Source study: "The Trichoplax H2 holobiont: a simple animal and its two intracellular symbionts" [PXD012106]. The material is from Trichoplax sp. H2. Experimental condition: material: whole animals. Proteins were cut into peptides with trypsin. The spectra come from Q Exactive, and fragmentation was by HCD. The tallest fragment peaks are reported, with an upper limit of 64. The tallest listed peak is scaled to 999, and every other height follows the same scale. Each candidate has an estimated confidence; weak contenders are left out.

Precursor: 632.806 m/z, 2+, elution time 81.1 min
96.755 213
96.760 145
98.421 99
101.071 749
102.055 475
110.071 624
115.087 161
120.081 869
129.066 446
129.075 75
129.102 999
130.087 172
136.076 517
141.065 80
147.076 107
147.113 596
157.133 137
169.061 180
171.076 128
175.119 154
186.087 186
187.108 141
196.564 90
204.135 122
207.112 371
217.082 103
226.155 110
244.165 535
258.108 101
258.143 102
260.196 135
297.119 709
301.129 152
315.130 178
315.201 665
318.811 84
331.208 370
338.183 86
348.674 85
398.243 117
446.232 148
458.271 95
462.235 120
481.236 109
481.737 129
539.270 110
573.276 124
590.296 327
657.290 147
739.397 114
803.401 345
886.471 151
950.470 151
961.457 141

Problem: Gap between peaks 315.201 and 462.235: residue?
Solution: The match is methionine (M) with oxidation: gap 147.034, residue mass 147.035.

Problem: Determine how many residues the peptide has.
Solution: The peptide is 11 residues long.

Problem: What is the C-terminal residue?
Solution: Lysine, i.e. K.

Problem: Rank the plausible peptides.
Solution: EGQFNVQM[Oxidation]APK
Reliability: 99%
Competing matches: none

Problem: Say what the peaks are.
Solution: immonium Q (101.071), a1 (102.055), immonium F (120.081), y1-H2O (129.102), y1-NH3 (130.087), y1 (147.113), b2-H2O (169.061), int GQ (186.087), y2-H2O (226.155), y2 (244.165), b3-H2O (297.119), b3 (315.130), y3 (315.201), y4 (462.235), y5-NH3 (573.276), y5 (590.296), b6-H2O (657.290), y7 (803.401), y8-CH4SO (886.471), y8 (950.470)